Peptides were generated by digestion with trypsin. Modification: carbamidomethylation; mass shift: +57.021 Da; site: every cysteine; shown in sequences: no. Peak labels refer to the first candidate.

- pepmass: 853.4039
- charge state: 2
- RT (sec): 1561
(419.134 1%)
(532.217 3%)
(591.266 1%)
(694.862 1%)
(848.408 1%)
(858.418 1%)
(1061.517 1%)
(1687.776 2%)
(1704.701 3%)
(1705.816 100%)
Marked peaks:
ion	m/z
y5	591.266
y7 +EK	848.408
y9 +NV	1061.517
y12^2 +TLL	694.862
b4	419.134
b5 +L	532.217
b8 +LNV	858.418
ID: SDDTLLNVEKGTEER [90%]
Modified residues: none; Calculated monoisotopic mass: 1704.8166 Da; Mass error: -13.7 ppm; Share of listed intensity explained: 8%; Backbone bonds with an ion: 6 of 14; Order not fixed by the main ion series: S1-D3, N7-V8, E9-K10, G11-R15